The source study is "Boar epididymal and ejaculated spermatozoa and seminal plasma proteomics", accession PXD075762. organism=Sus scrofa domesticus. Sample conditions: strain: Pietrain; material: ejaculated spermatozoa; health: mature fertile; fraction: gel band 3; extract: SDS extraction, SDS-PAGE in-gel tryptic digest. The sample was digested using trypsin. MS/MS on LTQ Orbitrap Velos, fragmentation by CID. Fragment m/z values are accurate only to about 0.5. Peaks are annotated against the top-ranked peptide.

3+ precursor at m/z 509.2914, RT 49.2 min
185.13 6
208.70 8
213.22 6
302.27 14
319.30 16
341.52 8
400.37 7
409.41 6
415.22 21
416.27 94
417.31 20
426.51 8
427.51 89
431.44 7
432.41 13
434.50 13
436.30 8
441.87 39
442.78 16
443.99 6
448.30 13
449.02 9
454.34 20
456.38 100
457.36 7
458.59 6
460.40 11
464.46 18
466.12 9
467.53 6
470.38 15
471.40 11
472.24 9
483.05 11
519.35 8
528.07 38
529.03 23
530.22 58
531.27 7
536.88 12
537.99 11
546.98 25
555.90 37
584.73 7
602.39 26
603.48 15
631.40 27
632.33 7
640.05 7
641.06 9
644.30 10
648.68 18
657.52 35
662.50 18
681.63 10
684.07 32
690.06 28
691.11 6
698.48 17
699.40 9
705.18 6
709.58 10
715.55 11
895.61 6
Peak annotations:
319.30: y3 +SGR
416.27: y4 +P
208.70: y4^2
530.22: y5 +N
631.40: y6 +T
409.41: y7^2 +W
536.88: y10^2 +PAS
657.52: y12^2 +KI
213.22: b2 +VL
454.34: b4 +KI
709.58: b7 +PAS
895.61: b8 +W
448.30: b8^2
555.90: b10^2 +TN
302.27: y3-NH3
400.37: y7-H2O^2
436.30: b4-H2O
546.98: b10-H2O^2
185.13: a2
417.31: y4 13C
531.27: y5 13C
632.33: y6 13C
ID: VLKIPASWTNPSGR
Confidence: strong
Mods: none | Calculated monoisotopic mass: 1524.8413 Da | Intensity explained: 37% | Bonds covered: 7 of 13 | Stretches of unproven order: V1-L2, K3-I4, P5-S7, S12-R14